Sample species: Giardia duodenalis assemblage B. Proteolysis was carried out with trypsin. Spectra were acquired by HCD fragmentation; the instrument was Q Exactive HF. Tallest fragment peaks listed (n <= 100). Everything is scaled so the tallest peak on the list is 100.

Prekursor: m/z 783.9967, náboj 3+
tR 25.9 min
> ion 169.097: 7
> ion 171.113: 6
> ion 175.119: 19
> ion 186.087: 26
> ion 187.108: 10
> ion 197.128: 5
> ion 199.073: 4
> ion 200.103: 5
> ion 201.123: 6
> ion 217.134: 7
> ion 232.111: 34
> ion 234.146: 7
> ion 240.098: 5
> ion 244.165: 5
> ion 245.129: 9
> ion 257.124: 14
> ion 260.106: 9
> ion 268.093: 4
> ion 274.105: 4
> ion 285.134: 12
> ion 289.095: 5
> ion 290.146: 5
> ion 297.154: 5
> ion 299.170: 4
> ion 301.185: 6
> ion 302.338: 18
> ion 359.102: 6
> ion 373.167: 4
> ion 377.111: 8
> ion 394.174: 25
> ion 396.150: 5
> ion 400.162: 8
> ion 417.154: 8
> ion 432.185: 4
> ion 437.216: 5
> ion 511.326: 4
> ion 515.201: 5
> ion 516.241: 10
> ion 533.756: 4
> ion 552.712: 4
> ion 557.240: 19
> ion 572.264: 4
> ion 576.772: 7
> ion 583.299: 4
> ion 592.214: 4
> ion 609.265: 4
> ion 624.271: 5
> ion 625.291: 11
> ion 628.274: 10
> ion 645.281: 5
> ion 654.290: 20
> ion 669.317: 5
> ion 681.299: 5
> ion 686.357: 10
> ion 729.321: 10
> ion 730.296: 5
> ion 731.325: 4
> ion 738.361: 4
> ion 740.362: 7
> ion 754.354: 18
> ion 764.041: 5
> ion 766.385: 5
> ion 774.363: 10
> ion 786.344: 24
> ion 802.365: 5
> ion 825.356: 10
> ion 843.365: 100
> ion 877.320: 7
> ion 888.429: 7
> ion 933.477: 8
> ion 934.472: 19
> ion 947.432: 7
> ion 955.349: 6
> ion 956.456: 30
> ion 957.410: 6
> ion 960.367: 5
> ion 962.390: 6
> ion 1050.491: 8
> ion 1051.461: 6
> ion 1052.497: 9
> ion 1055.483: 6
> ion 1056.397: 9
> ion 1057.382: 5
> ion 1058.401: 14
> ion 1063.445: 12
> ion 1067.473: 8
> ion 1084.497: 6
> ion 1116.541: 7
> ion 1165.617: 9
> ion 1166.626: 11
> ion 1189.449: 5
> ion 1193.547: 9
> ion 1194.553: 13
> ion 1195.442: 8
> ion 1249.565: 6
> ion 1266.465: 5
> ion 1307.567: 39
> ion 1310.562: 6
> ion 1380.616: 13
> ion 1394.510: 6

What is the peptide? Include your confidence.
VSADGTGC(cam)ETC(cam)GAQIGGTAYC(cam)SK (high)

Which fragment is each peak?
234.146 y2 | 394.174 y3 | 557.240 y4 | 628.274 y5 | 729.321 y6 | 786.344 y7 | 843.365 y8 | 956.456 y9 | 1084.497 y10 | 187.108 b2 | 373.167 b4 | 877.320 b9 | 1195.442 b12 | 1266.465 b13 | 1394.510 b14 | 825.356 y8-H2O | 1067.473 y10-NH3 | 533.756 y10-H2O++ | 1194.553 y12-H2O | 169.097 b2-H2O | 730.296 b8-H2O | 960.367 b10-H2O | 257.124 internal GAQ | 274.105 internal SAD | 289.095 internal C(cam)GA | 299.170 internal QIG | 417.154 internal C(cam)GAQ
Probably co-isolated: C(cam)VPFTC(cam)ASQPEDR, 2+, precursor 783.84. Ions: 175.119 y1 | 260.106 b2 | 290.146 y2 | 516.241 y4 | 731.325 y6 | 802.365 y7 | 1063.445 y9 | 1307.567 y11